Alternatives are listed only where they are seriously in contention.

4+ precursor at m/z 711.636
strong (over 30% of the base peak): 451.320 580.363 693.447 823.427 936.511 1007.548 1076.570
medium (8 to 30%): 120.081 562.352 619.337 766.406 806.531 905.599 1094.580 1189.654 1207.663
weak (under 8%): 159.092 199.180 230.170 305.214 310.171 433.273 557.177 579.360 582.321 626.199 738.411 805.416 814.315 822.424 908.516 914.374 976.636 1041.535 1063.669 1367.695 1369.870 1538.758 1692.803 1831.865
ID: (tmtpro)-QGEFGLASIC(cam)NGGGGASAVLIEK(tmtpro) [almost certain, 99%]
Molecular formula: C111[13C]14H205N29[15N]4O39S
Theoretical neutral mass: 2842.5144 Da
Backbone bonds with an ion: 17 of 22
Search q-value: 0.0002
Measured neutral mass: 2842.515 Da
Order not fixed by the main ion series: G2-E3, N11-G12, G13-A16
Explained peaks: imm. F (120.08), tag ion (305.21), b1+ (433.27), y1+ (451.32), y2-H2O+ (562.35), y2+ (580.36), b3+ (619.34), y3+ (693.45), a4+ (738.41), b4+ (766.41), b5-H2O+ (805.42), y4+ (806.53), b5+ (823.43), y5+ (905.60), a6+ (908.52), b6+ (936.51), y6+ (976.64), b7+ (1007.55), y7+ (1063.67), b8-H2O+ (1076.57), b8+ (1094.58), b9-H2O+ (1189.65), b9+ (1207.66), b10+ (1367.70), b12+ (1538.76), b15-NH3+ (1692.80)

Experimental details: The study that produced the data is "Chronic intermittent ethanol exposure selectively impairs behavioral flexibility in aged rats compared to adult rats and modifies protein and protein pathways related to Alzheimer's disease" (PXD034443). The sample is from Rattus norvegicus. Recorded for this sample: material: hippocampus; time: aged (70 weeks old at start); tmt mix: ethanol gavage and water gavage rats; fraction: 4. The proteins had been digested by trypsin. Instrument: Q Exactive HF.